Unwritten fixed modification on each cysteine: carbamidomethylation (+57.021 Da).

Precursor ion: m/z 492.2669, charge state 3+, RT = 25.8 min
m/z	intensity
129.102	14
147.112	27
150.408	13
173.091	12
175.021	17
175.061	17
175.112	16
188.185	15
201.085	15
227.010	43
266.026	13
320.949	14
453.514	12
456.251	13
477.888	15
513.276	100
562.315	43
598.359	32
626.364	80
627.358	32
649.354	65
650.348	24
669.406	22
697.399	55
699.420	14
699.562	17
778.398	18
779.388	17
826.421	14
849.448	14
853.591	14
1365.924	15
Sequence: RAVEGLAESGGSTLK
How sure: 99%
Elemental formula: C61H107N19O23; Precursor mass error: +0.1 ppm; Bonds covered: 7 of 14; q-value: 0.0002; From protein: Histone acetyltransferase KAT6A (KAT6A, Q92794); Precursor neutral mass: 1473.779 Da; Residues the ladder does not order: R1-E4, G10-L14
Ions assigned: 129.102 -> y1-H2O, 147.112 -> y1, 173.091 -> int AE-CO, 201.085 -> int AE, 456.251 -> b4, 513.276 -> b5, 562.315 -> y6, 626.364 -> b6, 649.354 -> y7, 669.406 -> a7, 697.399 -> b7, 778.398 -> y8

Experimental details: Biological source: Homo sapiens. Conditions of this sample: treatment: bait: KAT6A-TIF2 fusion. Protease for the digest: trypsin. Data were collected with HCD fragmentation on Orbitrap Exploris 480.